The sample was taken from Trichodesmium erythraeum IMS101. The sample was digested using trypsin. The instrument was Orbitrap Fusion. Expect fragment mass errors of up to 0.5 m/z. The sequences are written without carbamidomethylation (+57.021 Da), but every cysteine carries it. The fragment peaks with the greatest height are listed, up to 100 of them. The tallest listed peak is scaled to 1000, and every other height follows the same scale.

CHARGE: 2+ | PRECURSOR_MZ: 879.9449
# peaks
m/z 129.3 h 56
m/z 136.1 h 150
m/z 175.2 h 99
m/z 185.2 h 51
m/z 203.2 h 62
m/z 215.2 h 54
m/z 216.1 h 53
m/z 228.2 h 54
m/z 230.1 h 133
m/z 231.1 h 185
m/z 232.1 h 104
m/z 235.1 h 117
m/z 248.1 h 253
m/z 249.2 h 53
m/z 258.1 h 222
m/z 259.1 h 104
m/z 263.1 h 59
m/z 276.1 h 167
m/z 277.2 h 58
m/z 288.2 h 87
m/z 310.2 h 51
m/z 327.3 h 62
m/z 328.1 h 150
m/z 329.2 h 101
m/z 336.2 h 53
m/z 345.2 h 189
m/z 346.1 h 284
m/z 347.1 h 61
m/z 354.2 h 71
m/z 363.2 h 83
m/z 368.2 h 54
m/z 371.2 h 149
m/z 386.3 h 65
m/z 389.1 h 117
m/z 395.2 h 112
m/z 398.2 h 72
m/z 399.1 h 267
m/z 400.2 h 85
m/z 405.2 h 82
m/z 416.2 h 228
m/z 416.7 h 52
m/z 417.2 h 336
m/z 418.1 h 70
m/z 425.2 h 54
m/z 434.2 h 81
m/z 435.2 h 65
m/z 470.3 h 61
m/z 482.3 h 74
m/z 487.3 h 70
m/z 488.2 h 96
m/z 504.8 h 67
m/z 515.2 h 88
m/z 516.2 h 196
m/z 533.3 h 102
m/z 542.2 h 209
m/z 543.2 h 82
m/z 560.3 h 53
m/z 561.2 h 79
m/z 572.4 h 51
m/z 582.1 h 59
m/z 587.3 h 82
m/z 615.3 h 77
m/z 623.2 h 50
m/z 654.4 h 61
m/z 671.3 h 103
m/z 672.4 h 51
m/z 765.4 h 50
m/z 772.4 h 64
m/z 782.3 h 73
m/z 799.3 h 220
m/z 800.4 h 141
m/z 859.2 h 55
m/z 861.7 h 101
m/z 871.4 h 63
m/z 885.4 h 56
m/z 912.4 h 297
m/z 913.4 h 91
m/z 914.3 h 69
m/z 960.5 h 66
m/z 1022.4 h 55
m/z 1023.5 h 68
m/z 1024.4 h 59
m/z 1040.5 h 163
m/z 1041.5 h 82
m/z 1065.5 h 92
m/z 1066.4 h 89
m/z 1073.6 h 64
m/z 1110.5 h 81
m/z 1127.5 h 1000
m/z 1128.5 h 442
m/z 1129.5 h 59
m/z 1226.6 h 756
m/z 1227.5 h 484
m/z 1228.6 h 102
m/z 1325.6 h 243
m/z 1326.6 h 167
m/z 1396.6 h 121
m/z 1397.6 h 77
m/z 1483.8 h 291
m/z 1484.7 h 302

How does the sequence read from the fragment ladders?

Taking the precursor at m/z 879.9449 with its charge of 2+, we get a neutral mass of 1757.875 Da.

The y ladder begins at 19.018 (water plus a proton) and is read from the C-terminus:
y1 175.2: +156.2 = R
y2 232.1: +56.9 = G
y3 395.2: +163.1 = Y
y4 542.2: +147.0 = F
y5 671.3: +129.1 = E
y6 799.3: +128.0 = K/Q
y7 912.4: +113.1 = L/I
y8 1040.5: +128.1 = K/Q
y9 1127.5: +87.0 = S
y10 1226.6: +99.1 = V
y11 1325.6: +99.0 = V
y12 1396.6: +71.0 = A
y13 1483.8: +87.2 = S
Subtract the last y ion from the whole peptide (MH+): 275.1 = possibly C(+57.02) + D, or F + K/Q, or K/Q + M(+15.99)

Start at 1.007 (a proton) and follow the b series from the N-terminus:
b2 276.1: +275.1 = possibly C(+57.02) + D, or F + K/Q, or K/Q + M(+15.99)
b3 363.2: +87.1 = S
b4 434.2: +71.0 = A
b5 533.3: +99.1 = V
b(n) 960.5: +427.2 = a gap of unknown composition

Sequence with mass gaps: (275.1 Da)SAVVS(K/Q)L(K/Q)EFYGR. Leu and Ile weigh the same, so both are written L.

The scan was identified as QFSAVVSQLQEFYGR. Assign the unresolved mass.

The gap of 275.1 is QF, calculated 275.127.
Total: 1757.874 Da calculated, 1757.875 Da from the precursor.

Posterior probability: 99%
Explained peaks: y1 +R 175.2 | y2 +G 232.1 | y3 +Y 395.2 | y4 +F 542.2 | y5 +E 671.3 | y6 +Q 799.3 | y7 +L 912.4 | y8 +Q 1040.5 | y9 +S 1127.5 | y10 +V 1226.6 | y11 +V 1325.6 | y12 +A 1396.6 | y13 +S 1483.8 | b2 +QF 276.1 | b3 +S 363.2 | b4 +A 434.2 | b5 +V 533.3 | b9 960.5 | y2-NH3 215.2 | y6-NH3 782.3 | y8-H2O 1022.4 | y8-NH3 1023.5 | y9-NH3 1110.5 | b2-H2O 258.1 | b3-H2O 345.2 | b3-NH3 346.1 | b4-H2O 416.2 | b4-NH3 417.2 | b5-H2O 515.2 | b5-NH3 516.2 | b6-NH3 615.3 | a2 248.1 | Y immonium 136.1 | b4-NH3 isotope 418.1 | y4 isotope 543.2 | y5 isotope 672.4 | y6 isotope 800.4 | y7 isotope 913.4 | y8 isotope 1041.5 | y9 isotope 1128.5 | y10 isotope 1227.5 | y11 isotope 1326.6 | y12 isotope 1397.6 | y13 isotope 1484.7